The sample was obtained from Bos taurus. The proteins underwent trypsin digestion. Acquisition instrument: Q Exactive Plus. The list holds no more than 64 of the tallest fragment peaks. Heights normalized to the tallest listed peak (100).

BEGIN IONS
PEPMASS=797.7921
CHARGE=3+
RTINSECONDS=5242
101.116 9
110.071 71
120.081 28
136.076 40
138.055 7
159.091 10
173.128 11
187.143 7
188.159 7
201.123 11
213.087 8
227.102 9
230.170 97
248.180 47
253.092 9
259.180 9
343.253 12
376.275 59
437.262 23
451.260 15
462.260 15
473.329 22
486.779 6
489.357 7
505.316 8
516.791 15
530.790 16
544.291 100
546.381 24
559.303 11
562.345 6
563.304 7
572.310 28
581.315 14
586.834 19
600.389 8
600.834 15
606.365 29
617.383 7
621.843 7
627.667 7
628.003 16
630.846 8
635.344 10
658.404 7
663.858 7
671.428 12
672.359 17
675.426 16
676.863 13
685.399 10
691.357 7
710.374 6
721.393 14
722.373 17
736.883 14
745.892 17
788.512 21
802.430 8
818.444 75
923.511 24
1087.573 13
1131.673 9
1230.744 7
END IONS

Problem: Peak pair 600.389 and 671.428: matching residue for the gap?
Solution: A residue mass of 71.037, that of alanine (A), matches the observed gap of 71.039.

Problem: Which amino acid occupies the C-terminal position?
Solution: Lysine, K.

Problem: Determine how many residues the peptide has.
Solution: Length: 18 residues.

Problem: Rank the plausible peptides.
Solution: (tmt)-LSLGAHDHTVTEILEGLK(tmt), confident, 99%

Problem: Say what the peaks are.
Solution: 110.071 = imm(H), 230.170 = whole tag, 343.253 = b1, 376.275 = y1, 462.260 = b7^2, 489.357 = y2, 530.790 = b8^2, 546.381 = y3, 572.310 = b9-H2O^2, 581.315 = b9^2, 600.389 = b4, 621.843 = b10-H2O^2, 630.846 = b10^2, 658.404 = y4-NH3, 671.428 = b5, 672.359 = b11-H2O^2, 675.426 = y4, 736.883 = b12-H2O^2, 745.892 = b12^2, 788.512 = y5, 802.430 = b13^2, 923.511 = b7, 1131.673 = y8, 1230.744 = y9